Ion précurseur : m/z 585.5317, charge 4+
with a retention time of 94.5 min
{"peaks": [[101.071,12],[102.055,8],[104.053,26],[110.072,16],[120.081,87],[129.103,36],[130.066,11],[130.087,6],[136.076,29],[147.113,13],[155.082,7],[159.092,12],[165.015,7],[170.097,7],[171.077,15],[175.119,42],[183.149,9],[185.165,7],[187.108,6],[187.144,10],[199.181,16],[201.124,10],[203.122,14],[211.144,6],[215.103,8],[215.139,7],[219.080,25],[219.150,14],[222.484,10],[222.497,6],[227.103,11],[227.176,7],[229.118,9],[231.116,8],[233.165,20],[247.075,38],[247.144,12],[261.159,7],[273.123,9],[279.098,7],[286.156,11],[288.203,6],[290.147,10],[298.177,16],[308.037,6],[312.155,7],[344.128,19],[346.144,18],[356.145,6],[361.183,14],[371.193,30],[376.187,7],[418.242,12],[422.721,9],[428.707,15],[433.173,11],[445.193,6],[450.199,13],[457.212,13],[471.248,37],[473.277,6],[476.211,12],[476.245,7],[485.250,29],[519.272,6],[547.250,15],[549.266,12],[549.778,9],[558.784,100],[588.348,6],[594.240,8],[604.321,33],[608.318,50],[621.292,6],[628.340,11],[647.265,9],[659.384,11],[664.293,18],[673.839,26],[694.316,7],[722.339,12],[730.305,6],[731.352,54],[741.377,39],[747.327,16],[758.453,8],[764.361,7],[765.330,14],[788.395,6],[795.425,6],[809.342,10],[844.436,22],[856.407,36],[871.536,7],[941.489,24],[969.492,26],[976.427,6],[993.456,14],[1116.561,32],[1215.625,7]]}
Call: [Carbamyl]-KYDVDTLDMVFLDHWKDR
Confidence: 0.99
Modified residues: carbamylation on the N-terminus; Molecular formula: C105H155N27O32S; Matched intensity: 67%; Backbone bonds with an ion: 14 of 17; Order taken from the database: K1-D3, T6-L7
Peak identities:
558.784	y8(2+)
120.081	imm F
731.352	y11(2+)
608.318	y9(2+)
175.119	y1
741.377	y5
247.075	internal DM
856.407	y6
604.321	y4
1116.561	y8
371.193	y5(2+)
485.250	y7(2+)
136.076	imm Y
104.053	imm M
969.492	y7
673.839	y10(2+)
219.080	internal DM-CO
233.165	internal FL-CO
346.144	internal DMV
664.293	b5
747.327	b6-H2O
110.072	imm H
428.707	y6(2+)
993.456	b8
219.150	internal VF-CO
203.122	internal MV-CO
450.199	b3
247.144	internal VF
418.242	y3
549.266	b4
722.339	b17(3+)
159.092	imm W
433.173	b3-NH3
201.124	internal LD-CO
187.144	internal TL-CO
290.147	y2
229.118	internal LD
273.123	y2-NH3
549.778	y8-H2O(2+)
647.265	b5-NH3
231.116	internal MV
215.103	internal DV
376.187	internal FLD
476.245	y7-H2O(2+)
261.159	internal FL
1215.625	y9
279.098	internal YD
215.139	internal TL
187.108	internal DV-CO
445.193	internal DTLD
976.427	b8-NH3

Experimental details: The sample was sourced from Homo sapiens. Protein digestion was performed with trypsin. The fragmentation method was HCD.